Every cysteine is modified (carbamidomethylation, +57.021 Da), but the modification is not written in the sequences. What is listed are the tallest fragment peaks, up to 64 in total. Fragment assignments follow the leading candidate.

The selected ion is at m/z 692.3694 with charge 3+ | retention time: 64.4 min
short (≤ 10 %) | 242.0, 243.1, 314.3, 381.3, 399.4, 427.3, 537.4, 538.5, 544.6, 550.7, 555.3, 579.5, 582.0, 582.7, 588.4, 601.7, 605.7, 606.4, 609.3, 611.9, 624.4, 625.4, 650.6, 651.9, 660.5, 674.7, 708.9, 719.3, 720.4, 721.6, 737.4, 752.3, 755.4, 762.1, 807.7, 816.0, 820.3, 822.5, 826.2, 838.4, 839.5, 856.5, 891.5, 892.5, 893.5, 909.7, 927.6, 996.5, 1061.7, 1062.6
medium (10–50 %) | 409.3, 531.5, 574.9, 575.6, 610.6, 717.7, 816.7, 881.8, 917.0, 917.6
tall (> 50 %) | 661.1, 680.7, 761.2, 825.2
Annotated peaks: 579.5 = y5, 1061.7 = y11, 531.5 = y11 2+, 574.9 = y12 2+ +S, 610.6 = y13 2+ +A, 661.1 = y14 2+ +T, 717.7 = y15 2+ +L, 761.2 = y16 2+ +S, 825.2 = y17 2+ +Q, 881.8 = y18 2+ +I, 588.4 = y18 3+, 917.0 = y19 2+ +A, 755.4 = b7, 856.5 = b8 +T, 927.6 = b9 +A, 651.9 = y14-H2O 2+, 816.0 = y17-H2O 2+, 816.7 = y17-NH3 2+, 409.3 = b4-H2O, 537.4 = b5-H2O, 624.4 = b6-H2O, 737.4 = b7-H2O, 838.4 = b8-H2O, 909.7 = b9-H2O, 996.5 = b10-H2O, 752.3 = y16-H2O 2+ or y16-NH3 2+, 538.5 = b5-H2O 13C, 625.4 = b6-H2O 13C, 839.5 = b8-H2O 13C, 1062.6 = y11 13C
Peptide: ELAIQSLTASPAGDAAPHGIR
How sure: 0.99
PTMs: none | Elemental formula: C89H147N27O30 | Share of listed intensity explained: 76% | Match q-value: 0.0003 | Neutral mass: 2074.086 Da

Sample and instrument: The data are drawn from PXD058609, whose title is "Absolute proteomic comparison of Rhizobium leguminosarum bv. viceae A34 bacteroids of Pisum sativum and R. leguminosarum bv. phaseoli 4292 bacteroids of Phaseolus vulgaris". Experimental condition: material: root nodule bacteroids. Proteins were subjected to digestion with trypsin. Mass spectrometer LTQ Orbitrap, fragmentation CID. MS2 resolution: low (0.5 m/z tolerance).